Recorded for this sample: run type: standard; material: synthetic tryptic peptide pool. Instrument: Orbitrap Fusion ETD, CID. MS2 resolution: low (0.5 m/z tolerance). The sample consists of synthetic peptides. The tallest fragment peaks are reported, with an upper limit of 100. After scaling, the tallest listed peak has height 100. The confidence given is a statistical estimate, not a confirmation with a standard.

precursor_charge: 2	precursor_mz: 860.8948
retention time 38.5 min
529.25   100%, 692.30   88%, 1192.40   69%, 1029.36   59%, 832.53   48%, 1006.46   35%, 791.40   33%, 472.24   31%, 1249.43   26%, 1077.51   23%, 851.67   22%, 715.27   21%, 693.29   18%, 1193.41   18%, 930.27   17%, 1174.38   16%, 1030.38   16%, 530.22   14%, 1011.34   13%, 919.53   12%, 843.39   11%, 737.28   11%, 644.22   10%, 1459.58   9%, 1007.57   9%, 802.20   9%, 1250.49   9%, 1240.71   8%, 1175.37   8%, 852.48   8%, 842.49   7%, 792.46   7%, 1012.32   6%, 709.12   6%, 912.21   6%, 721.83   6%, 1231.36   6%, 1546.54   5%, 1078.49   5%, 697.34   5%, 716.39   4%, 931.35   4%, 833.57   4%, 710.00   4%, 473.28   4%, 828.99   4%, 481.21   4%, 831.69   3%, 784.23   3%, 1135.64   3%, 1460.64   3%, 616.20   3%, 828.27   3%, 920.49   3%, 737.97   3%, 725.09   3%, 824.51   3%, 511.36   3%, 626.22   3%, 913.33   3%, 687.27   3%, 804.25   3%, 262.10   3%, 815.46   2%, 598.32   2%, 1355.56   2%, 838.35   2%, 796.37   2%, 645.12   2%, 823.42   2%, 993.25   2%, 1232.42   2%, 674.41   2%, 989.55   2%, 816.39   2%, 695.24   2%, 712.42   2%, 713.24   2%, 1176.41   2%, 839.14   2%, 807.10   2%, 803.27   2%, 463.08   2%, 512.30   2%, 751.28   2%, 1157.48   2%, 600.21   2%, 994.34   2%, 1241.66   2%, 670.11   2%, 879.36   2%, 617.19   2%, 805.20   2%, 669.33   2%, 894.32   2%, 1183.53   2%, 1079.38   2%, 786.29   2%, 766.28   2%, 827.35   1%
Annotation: 262.10 y2, 463.08 b4-H2O, 472.24 y4, 473.28 y4 isotope, 481.21 b4, 529.25 y5, 530.22 y5 isotope, 616.20 a5, 626.22 b5-H2O, 644.22 b5, 645.12 b5 isotope, 674.41 y6-H2O, 687.27 a6, 692.30 y6, 693.29 y6 isotope, 697.34 b6-H2O, 715.27 b6, 716.39 b6 isotope, 721.83 y13^2, 784.23 b7-H2O, 791.40 y7, 792.46 y7 isotope, 802.20 b7, 803.27 b7 isotope, 851.67 precursor-H2O^2, 912.21 b8-H2O, 919.53 y8, 920.49 y8 isotope, 930.27 b8, 931.35 b8 isotope, 1006.46 y9, 1007.57 y9 isotope, 1011.34 b9-H2O, 1029.36 b9, 1030.38 b9 isotope, 1077.51 y10, 1078.49 y10 isotope, 1174.38 b10-H2O, 1192.40 b10, 1193.41 b10 isotope, 1231.36 b11-H2O, 1240.71 y11, 1241.66 y11 isotope, 1249.43 b11, 1250.49 b11 isotope, 1355.56 y12, 1459.58 b13, 1460.64 b13 isotope, 1546.54 b14
Potential peptides:
1. DYSDYASQVYGPLSR | almost certain, 99%
Modifications: none
Molecular formula: C76H109N19O27
Calculated monoisotopic mass: 1719.7740 Da
Precursor error: +0.6 ppm
Neutral mass: 1719.775 Da
Residues whose order the peaks leave open: D1-Y2, P12-L13